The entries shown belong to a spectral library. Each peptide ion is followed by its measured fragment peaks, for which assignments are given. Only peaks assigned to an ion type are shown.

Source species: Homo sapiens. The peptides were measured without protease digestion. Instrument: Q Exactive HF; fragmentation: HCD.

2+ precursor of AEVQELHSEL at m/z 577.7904
954.490, int 10 y8;
936.478, int 2 y8-H2O;
855.424, int 8 y7;
838.397, int 12 y7-NH3;
837.411, int 8 y7-H2O;
727.363, int 12 y6;
709.355, int 4 y6-H2O;
598.321, int 6 y5;
580.312, int 2 y5-H2O;
508.251, int 3 int QELH;
485.236, int 21 y4;
467.226, int 10 y4-H2O;
428.215, int 2 b4;
419.208, int 4 y7-H2O++;
380.193, int 7 int ELH;
357.178, int 4 int EVQ;
354.141, int 3 int HSE;
300.156, int 8 b3;
258.109, int 4 int QE;
251.151, int 7 int LH;
243.134, int 5 y2-H2O;
228.135, int 16 int VQ;
225.099, int 6 int HS;
217.082, int 8 int SE;
201.087, int 100 b2;
189.087, int 4 int SE-CO;
173.092, int 69 a2;
132.102, int 13 y1;
110.072, int 18 H immonium;
102.056, int 16 E immonium;
101.071, int 9 Q immonium;
86.097, int 34 L/I immonium;
84.045, int 9 E-H2O immonium
Estimated confidence: high